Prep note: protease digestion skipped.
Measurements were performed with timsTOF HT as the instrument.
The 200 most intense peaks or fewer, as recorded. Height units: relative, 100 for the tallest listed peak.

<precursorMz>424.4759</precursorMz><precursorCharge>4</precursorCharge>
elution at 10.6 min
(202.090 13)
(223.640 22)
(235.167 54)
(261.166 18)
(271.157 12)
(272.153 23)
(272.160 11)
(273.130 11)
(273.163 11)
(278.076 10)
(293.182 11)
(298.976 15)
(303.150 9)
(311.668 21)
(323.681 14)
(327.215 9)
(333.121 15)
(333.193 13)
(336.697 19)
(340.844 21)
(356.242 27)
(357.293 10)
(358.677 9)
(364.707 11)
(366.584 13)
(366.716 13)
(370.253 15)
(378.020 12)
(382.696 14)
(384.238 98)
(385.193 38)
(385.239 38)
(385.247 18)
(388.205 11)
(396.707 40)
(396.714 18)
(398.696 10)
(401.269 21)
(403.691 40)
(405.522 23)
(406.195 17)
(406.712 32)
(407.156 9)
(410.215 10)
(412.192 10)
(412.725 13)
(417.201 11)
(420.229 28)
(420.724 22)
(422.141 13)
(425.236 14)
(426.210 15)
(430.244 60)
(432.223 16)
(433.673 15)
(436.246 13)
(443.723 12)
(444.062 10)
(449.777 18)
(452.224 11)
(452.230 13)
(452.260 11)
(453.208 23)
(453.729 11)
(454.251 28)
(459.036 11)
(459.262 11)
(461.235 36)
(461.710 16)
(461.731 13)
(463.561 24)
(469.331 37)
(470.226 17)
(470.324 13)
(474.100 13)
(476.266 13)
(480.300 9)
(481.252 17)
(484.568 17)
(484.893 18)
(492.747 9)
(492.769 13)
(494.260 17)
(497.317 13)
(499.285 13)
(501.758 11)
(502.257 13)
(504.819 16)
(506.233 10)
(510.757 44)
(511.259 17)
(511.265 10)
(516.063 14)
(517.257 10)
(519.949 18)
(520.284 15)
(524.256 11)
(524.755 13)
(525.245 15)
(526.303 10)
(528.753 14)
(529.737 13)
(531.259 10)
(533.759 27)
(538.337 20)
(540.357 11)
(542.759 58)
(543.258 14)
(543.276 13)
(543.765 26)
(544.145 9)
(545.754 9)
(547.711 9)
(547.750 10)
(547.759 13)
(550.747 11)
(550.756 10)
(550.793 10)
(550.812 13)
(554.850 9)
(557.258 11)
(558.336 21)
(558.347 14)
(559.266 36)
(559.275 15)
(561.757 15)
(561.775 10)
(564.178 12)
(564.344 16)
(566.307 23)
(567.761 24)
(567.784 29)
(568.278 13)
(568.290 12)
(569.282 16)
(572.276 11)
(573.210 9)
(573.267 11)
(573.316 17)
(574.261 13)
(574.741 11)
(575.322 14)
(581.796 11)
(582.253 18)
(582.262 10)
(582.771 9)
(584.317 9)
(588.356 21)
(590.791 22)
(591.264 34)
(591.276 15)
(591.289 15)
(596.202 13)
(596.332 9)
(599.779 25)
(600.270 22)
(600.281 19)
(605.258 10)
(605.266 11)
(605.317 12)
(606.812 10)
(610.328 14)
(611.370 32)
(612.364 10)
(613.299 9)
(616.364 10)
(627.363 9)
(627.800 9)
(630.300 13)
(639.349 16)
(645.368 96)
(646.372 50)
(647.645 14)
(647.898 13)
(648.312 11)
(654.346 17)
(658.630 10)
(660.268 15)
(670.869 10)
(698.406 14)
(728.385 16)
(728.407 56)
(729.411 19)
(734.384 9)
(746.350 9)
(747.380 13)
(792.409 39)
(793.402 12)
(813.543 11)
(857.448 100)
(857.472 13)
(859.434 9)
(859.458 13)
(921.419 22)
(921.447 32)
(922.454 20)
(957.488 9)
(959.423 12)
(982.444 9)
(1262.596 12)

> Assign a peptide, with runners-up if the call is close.
GGRLINYEM[Oxidation]SKRPSA
Posterior probability: 99%

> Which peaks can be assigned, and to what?
  271.157 b3
  327.215 int GRL
  356.242 a4
  364.707 y7-CH4SO++
  384.238 b4
  385.239 b4 iso1
  396.707 y7++
  407.156 int NYE
  410.215 y14++++
  430.244 y4
  443.723 b8-NH3++
  452.224 y8-H2O++
  452.230 b8++
  461.235 y8++
  480.300 b5-NH3
  497.317 b5
  510.757 y9-CH4SO++
  511.259 y9-CH4SO++ iso1
  533.759 y9-H2O++
  542.759 y9++
  543.258 y9++ iso1
  558.336 y5
  567.784 y10-CH4SO++
  568.290 y10-CH4SO++ iso1
  569.282 b10++
  591.264 y10-NH3++
  599.779 y10++
  600.281 y10++ iso1
  611.370 b6
  627.363 y6-H2O
  645.368 y6
  646.372 y6 iso1
  728.407 y7-CH4SO
  729.411 y7-CH4SO iso1
  792.409 y7
  857.448 y8-CH4SO
  921.447 y8
  922.454 y8 iso1